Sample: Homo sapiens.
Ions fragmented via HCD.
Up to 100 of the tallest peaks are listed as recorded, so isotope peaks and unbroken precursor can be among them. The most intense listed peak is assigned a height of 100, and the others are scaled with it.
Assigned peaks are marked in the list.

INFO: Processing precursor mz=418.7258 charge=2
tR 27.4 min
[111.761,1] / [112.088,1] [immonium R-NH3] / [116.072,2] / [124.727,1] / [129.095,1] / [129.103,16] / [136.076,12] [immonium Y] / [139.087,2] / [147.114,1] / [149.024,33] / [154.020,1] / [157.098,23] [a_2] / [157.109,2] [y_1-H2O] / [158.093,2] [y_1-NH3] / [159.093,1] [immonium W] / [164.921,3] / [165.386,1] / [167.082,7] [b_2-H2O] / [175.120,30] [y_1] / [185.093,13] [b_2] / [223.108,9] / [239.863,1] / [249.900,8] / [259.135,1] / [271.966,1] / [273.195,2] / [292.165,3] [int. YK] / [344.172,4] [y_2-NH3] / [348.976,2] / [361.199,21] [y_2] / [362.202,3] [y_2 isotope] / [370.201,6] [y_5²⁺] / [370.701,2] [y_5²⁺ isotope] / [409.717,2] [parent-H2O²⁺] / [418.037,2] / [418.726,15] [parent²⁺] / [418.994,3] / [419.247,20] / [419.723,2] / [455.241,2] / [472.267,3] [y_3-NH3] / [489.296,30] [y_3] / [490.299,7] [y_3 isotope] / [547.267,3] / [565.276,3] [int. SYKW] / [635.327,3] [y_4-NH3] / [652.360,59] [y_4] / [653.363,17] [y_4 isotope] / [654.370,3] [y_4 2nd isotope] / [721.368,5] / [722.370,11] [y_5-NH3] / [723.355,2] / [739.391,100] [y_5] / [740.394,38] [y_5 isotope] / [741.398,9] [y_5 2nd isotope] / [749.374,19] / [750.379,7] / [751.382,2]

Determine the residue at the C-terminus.
Residue: arginine (R).

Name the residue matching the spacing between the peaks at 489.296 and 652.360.
That is a gap of 163.064, so it matches tyrosine (Y) (residue mass 163.063).

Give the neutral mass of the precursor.
In daltons, 835.437, from (m/z − 1.00728) × 2.

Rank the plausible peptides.
  PSYKWR 99%

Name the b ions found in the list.
b2.

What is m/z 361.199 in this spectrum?
m/z 361.199 is y_2: the last 2 residues (WR), charge 1+.

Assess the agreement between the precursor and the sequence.
m/z (calc) = 418.7243; error = +3.6 ppm.